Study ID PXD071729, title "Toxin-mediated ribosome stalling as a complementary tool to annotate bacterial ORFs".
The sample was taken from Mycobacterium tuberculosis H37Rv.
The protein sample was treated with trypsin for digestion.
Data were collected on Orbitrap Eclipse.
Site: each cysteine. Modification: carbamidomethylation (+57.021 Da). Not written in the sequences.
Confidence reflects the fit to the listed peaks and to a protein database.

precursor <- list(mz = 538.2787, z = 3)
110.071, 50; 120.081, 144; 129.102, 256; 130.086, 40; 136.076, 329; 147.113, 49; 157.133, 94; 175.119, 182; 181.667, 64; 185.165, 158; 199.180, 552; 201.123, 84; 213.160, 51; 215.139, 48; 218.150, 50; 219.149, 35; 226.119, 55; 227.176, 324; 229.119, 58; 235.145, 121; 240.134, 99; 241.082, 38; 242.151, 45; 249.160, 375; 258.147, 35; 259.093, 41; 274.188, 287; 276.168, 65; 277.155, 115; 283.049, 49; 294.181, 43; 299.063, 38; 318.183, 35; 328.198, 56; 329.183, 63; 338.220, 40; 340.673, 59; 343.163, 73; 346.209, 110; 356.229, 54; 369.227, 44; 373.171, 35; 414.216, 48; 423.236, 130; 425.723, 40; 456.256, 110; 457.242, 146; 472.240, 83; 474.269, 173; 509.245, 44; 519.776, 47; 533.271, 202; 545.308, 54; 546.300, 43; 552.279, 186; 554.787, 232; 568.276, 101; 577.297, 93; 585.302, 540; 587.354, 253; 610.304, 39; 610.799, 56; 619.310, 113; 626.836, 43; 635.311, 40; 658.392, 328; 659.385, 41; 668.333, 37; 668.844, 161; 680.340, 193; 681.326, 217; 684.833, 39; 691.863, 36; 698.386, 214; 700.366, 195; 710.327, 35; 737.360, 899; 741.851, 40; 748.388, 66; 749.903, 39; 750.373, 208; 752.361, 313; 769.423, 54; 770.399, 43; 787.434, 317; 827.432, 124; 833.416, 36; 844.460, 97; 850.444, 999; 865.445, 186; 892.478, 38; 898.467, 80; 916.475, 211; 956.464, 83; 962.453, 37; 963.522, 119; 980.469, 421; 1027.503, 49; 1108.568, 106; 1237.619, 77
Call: IYVEKDIAEEFTR
Match confidence: very high, 99%
Theoretical neutral mass: 1611.8144 Da
Protein match: Putative succinate-semialdehyde dehydrogenase [NADP(+)] 2 (gabD2, P9WNX7)
Residues: 294-306
Protein's organism: Mycobacterium tuberculosis
Measured neutral mass: 1611.814 Da
Stretches of unproven order: none
Marked peaks:
980.47  y(8)
249.16  a(2)
136.08  Imm-Y
752.36  y(6)
554.79  y(9)²⁺
681.33  y(5)
750.37  y(12)²⁺
865.45  y(7)
552.28  y(4)
175.12  y(1)
668.84  y(11)²⁺
120.08  Imm-F
423.24  y(3)
277.16  b(2)
619.31  y(10)²⁺
1108.57  y(9)
472.24  int VEKD
1237.62  y(10)
748.39  b(6)
276.17  y(2)
610.80  y(10)-NH3²⁺
610.30  y(10)-H2O²⁺
962.45  y(8)-H2O
373.17  int EKD